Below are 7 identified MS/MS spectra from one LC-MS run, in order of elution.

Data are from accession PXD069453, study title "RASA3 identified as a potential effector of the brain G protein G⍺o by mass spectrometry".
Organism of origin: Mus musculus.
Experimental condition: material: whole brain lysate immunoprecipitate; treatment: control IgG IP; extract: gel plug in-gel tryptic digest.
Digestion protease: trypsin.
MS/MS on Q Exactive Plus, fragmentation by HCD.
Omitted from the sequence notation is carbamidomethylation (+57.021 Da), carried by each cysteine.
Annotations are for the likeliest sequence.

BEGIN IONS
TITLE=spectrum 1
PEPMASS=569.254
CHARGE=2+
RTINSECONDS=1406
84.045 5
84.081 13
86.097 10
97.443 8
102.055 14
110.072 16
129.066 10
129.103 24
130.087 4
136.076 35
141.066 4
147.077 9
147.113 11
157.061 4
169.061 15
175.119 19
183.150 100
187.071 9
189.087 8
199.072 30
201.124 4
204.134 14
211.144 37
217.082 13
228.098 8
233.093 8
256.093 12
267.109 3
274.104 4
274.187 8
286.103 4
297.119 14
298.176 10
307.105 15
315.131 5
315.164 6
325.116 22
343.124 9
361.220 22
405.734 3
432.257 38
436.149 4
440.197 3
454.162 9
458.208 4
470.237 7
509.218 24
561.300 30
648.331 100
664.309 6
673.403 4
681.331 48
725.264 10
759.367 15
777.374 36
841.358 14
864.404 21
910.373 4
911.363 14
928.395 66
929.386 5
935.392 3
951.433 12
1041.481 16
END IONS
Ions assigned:
| m/z | ion |
|---|---|
| 175.119 | y(1) +R |
| 274.187 | y(2) +V |
| 361.220 | y(3) +S |
| 432.257 | y(4) +A |
| 561.300 | y(5) +E |
| 648.331 | y(6) +S |
| 777.374 | y(7) +E |
| 864.404 | y(8) +S |
| 951.433 | y(9) +S |
| 187.071 | b(2) +EG |
| 274.104 | b(3) +S |
| 759.367 | y(7)-H2O |
| 169.061 | b(2)-H2O |
| 256.093 | b(3)-H2O |
| 343.124 | b(4)-H2O |
| 102.055 | a(1) |
| 84.045 | Imm-E-H2O |
Candidate: EGSSESEASVR
Est. probability: 99%
Next best: -
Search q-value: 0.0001
Protein match: Cingulin (Cgn, P59242)
Observed mass: 1136.493 Da
Residues the ladder does not order: E1-G2

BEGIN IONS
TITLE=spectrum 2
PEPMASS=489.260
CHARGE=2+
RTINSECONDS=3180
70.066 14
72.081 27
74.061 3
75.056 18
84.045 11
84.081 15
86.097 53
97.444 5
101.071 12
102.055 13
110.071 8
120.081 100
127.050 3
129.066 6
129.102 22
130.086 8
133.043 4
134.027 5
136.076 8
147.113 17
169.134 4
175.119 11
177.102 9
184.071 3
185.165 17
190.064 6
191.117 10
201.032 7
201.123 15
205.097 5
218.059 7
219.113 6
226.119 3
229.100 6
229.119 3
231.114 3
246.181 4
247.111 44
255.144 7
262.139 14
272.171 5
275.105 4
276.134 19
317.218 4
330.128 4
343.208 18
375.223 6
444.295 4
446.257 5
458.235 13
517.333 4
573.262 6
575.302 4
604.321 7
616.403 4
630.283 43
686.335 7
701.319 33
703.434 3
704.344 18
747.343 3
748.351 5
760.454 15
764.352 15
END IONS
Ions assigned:
| m/z | ion |
|---|---|
| 147.113 | y(1) +K |
| 246.181 | y(2) +V |
| 317.218 | y(3) +A |
| 517.333 | y(5) +SL |
| 616.403 | y(6) +V |
| 703.434 | y(7) +S |
| 760.454 | y(8) +G |
| 218.059 | b(2) +GC |
| 129.102 | y(1)-H2O |
| 130.086 | y(1)-NH3 |
| 190.064 | a(2) |
| 72.081 | Imm-V |
| 84.081 | Imm-K-NH3 |
| 86.097 | Imm-L/I |
| 133.043 | Imm-C(cam) |
Candidate: GCGSVSLAVK
Est. probability: 99%
Next best: -
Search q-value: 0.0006
Protein match: Sacsin (Sacs, Q9JLC8)
Observed mass: 976.505 Da
Residues the ladder does not order: G1-C2, S6-L7

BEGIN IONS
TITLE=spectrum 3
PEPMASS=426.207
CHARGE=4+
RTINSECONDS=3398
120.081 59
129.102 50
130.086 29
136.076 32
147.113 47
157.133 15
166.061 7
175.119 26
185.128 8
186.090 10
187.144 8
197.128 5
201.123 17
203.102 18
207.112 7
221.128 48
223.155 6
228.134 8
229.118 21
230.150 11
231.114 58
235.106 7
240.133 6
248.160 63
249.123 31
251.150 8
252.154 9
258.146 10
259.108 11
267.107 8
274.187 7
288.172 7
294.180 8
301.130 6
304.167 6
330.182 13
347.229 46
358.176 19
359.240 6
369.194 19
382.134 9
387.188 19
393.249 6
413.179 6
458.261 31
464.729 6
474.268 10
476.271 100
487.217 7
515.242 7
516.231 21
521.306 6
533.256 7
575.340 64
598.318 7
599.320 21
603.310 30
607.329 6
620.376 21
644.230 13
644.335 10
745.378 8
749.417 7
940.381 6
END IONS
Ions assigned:
| m/z | ion |
|---|---|
| 147.113 | y(1) +K |
| 203.102 | y(3)++ +EE |
| 533.256 | y(4) +Q |
| 267.107 | b(2) +HE |
| 382.134 | b(3) +D |
| 644.230 | b(5) +FD |
| 129.102 | y(1)-H2O |
| 130.086 | y(1)-NH3 |
| 258.146 | y(2)-H2O |
| 387.188 | y(3)-H2O |
| 515.242 | y(4)-H2O |
| 516.231 | y(4)-NH3 |
| 413.179 | b(7)-H2O++ |
| 120.081 | Imm-F |
Candidate: HEDFDKAINVQEEK
Est. probability: 90%
Next best: -
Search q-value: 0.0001
Protein match: Spectrin alpha chain, non-erythrocytic 1 (Sptan1, P16546)
Observed mass: 1700.799 Da
Residues the ladder does not order: H1-E2, F4-D5, K6-V10

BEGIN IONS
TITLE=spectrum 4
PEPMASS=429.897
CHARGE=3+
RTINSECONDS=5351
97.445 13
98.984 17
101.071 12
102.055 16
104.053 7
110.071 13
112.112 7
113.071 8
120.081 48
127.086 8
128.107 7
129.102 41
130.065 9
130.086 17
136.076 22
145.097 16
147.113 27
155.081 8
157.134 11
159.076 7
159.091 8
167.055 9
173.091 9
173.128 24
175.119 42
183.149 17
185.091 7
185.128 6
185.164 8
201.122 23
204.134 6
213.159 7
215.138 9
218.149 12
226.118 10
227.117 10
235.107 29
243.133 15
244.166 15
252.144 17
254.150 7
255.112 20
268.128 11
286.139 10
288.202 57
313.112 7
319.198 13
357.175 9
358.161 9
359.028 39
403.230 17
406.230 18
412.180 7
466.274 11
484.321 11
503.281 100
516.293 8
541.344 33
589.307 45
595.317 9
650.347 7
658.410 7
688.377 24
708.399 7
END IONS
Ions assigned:
| m/z | ion |
|---|---|
| 147.113 | y(1) +K |
| 218.149 | y(2) +A |
| 319.198 | y(3) +T |
| 406.230 | y(4) +S |
| 503.281 | y(5) +P |
| 252.144 | y(5)++ |
| 129.102 | y(1)-H2O |
| 130.086 | y(1)-NH3 |
| 201.122 | y(2)-NH3 |
| 226.118 | b(3)-H2O |
| 268.128 | PST-H2O internal |
| 286.139 | PST internal |
| 357.175 | PSTA internal |
| 358.161 | LED internal |
| 102.055 | Imm-E |
Candidate: GSVLEDAIPSTAK
Est. probability: 90%
Next best: -
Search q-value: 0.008
Protein match: Signal-induced proliferation-associated 1-like protein 1 (Sipa1l1, Q8C0T5)
Observed mass: 1286.669 Da
Residues the ladder does not order: G1-I8

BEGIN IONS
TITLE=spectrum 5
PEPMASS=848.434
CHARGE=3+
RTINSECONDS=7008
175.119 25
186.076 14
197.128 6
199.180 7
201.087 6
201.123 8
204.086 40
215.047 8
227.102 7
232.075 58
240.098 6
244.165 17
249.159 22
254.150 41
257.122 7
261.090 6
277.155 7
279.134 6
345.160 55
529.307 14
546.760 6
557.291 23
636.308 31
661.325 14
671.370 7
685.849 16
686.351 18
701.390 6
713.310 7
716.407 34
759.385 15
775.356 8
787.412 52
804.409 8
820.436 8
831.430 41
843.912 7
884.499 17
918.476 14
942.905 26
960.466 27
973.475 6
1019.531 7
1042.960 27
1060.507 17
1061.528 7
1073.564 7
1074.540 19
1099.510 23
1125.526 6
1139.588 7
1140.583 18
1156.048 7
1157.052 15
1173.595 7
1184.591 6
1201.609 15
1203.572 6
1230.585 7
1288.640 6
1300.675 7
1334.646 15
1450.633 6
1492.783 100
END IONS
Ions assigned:
| m/z | ion |
|---|---|
| 244.165 | y(2) +PK |
| 557.291 | y(5) +PES |
| 759.385 | y(7) +TT |
| 973.475 | y(9) +DV |
| 1060.507 | y(10) +S |
| 1173.595 | y(11) +L |
| 1288.640 | y(12) +D |
| 884.499 | b(8) |
| 685.849 | b(12)++ |
| 636.308 | y(12)-NH3++ |
| 1157.052 | y(21)-H2O++ |
| 686.351 | b(12)++ isotope |
Candidate: LVRPLSMSHSFDLSDVTTPESPK
Est. probability: 90%
Next best: -
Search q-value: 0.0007
Protein match: Protein spire homolog 1 (Spire1, Q52KF3)
Observed mass: 2542.280 Da
Residues the ladder does not order: L1-S8, H9-F11, D15-V16, P19-S21, P22-K23

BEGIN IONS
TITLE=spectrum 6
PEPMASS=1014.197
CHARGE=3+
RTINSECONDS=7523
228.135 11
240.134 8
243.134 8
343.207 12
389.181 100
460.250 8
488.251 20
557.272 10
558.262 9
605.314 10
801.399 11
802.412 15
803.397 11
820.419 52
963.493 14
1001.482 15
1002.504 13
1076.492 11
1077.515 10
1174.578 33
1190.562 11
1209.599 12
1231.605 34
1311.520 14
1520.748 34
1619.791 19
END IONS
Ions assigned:
| m/z | ion |
|---|---|
| 605.314 | y(5) |
| 963.493 | y(8) +PFN |
| 1077.515 | y(9) +N |
| 1174.578 | y(10) +P |
| 1231.605 | y(11) +G |
| 1520.748 | y(14) +STT |
| 1619.791 | y(15) +V |
| 488.251 | b(8)++ |
| 1209.599 | b(10) +PH |
| 801.399 | y(15)-H2O++ |
| 389.181 | YQP internal |
Candidate: AIIEKEYQPHVIVSTTGPNPFNTLTDR
Est. probability: 90%
Next best: -
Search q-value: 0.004
Protein match: Alpha-adducin (Add1, Q9QYC0)
Observed mass: 3039.569 Da
Residues the ladder does not order: A1-Q8, P9-H10, V11-I12, S14-T16, P20-N22, T23-R27

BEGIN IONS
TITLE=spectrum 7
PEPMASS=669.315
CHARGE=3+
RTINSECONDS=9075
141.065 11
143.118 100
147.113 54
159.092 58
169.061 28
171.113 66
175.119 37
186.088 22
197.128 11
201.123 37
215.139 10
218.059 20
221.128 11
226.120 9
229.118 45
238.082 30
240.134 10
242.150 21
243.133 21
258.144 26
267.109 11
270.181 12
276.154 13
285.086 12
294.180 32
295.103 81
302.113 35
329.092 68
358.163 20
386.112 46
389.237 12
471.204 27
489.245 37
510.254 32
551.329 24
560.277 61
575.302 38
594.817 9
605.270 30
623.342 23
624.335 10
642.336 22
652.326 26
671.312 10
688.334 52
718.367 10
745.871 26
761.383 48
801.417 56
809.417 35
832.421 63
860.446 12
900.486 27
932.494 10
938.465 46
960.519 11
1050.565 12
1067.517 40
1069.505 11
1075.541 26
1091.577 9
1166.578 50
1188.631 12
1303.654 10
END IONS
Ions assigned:
| m/z | ion |
|---|---|
| 147.113 | y(1) +K |
| 276.154 | y(2) +E |
| 389.237 | y(3) +L |
| 575.302 | y(5) +GE |
| 761.383 | y(6) +W |
| 832.421 | y(7) +A |
| 960.519 | y(8) +K |
| 1075.541 | y(9) +D |
| 1188.631 | y(10) +I |
| 594.817 | y(10)++ |
| 1303.654 | y(11) +D |
| 652.326 | y(11)++ |
| 258.144 | y(2)-H2O |
| 169.061 | b(2)-H2O |
| 329.092 | b(3)-H2O |
| 386.112 | b(4)-H2O |
| 159.092 | Imm-W |
Candidate: EGCGIWDIDKAWGELEK
Est. probability: 99%
Next best: -
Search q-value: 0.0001
Protein match: Spectrin beta chain (Sptbn4, Q8VIE5)
Observed mass: 2004.923 Da
Residues the ladder does not order: E1-W6, G13-E14